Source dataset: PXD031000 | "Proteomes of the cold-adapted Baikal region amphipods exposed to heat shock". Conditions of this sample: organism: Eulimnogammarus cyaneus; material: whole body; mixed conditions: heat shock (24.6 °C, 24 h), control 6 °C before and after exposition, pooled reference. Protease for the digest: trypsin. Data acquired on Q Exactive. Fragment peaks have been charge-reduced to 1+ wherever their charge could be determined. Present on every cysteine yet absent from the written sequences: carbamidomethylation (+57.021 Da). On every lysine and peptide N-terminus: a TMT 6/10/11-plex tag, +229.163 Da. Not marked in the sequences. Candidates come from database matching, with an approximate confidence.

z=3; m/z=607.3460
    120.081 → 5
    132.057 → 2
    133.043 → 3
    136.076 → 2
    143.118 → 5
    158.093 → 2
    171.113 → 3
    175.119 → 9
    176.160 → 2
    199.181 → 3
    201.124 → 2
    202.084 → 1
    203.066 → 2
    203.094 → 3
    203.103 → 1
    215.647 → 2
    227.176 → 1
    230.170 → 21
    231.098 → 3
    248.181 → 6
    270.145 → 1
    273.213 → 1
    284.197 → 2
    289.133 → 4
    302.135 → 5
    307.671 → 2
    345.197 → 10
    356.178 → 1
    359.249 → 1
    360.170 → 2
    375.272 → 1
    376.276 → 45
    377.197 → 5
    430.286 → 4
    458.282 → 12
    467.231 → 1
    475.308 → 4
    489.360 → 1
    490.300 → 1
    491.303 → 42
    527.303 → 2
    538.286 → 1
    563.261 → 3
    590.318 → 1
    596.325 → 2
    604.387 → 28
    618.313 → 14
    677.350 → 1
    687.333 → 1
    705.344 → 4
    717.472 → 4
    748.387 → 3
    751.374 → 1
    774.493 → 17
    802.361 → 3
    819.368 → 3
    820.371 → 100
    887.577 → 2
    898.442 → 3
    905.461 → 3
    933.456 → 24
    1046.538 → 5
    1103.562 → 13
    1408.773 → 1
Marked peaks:
y1: 376.276
y2: 491.303
y3: 604.387
y4: 717.472
y5: 774.493
y6: 887.577
b1: 345.197
b2: 458.282
b3: 618.313
b4: 705.344
b5: 820.371
b6: 933.456
b7: 1046.538
b8: 1103.562
y1-NH3: 359.249
b4-H2O: 687.333
b5-H2O: 802.361
a2: 430.286
a3: 590.318
a4: 677.350
a6: 905.461
int(LG-CO): 143.118
int(LG): 171.113
int(IL-CO): 199.181
int(SD): 203.066
int(IL): 227.176
int(ILG): 284.197
immonium C(cam): 133.043
tag ion: 230.170
Peptide call: DICSDILGLLDK
Est. probability: 99%
Modifications: only the fixed ones; Chemical formula: C74[13C]8H140N16[15N]2O25S; Calculated monoisotopic mass: 1819.0167 Da; Precursor mass error: -0.3 ppm; Matched intensity: 81%; Bonds covered: 11 of 11; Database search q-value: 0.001; Precursor neutral mass: 1819.016 Da